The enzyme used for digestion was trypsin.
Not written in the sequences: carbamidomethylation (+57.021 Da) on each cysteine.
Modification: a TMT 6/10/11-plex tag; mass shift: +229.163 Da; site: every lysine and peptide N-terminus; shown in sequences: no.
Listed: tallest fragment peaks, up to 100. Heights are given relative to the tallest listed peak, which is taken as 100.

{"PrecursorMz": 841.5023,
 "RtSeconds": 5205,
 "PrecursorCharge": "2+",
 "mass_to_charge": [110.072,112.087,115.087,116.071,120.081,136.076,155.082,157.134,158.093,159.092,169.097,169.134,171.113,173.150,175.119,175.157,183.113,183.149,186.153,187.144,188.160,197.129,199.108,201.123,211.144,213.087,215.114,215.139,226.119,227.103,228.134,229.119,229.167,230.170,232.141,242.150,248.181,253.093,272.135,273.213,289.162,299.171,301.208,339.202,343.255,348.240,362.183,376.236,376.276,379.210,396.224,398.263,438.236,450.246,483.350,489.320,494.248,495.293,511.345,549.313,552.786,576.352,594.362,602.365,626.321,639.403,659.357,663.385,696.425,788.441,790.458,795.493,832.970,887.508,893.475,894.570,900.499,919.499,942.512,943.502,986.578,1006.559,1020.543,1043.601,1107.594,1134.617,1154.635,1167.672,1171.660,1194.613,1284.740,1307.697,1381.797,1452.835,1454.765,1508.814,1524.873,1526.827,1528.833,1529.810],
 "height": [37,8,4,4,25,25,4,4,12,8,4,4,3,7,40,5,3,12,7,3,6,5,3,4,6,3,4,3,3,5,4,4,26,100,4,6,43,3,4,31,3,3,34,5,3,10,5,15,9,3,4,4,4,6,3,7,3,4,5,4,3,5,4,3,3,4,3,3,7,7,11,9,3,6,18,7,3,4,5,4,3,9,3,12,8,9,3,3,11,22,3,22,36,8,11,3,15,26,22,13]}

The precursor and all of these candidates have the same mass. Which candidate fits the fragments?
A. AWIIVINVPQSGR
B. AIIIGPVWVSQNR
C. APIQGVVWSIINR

C

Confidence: confident, 99%
Fragment matches: 112.087 R-NH3 immonium; 158.093 y1-NH3+; 159.092 W immonium; 175.119 y1+; 230.170 intact tag; 272.135 y2-NH3+; 273.213 a1+; 289.162 y2+; 299.171 IQG internal; 301.208 b1+; 339.202 PIQ internal; 396.224 PIQG internal; 398.263 b2+; 483.350 a3+; 495.293 PIQGV internal; 511.345 b3+; 594.362 PIQGVV internal; 602.365 y5+; 639.403 b4+; 696.425 b5+; 788.441 y6+; 795.493 b6+; 887.508 y7+; 894.570 b7+; 986.578 y8+; 1043.601 y9+; 1154.635 y10-NH3+; 1167.672 b9+; 1171.660 y10+; 1284.740 y11+; 1381.797 y12+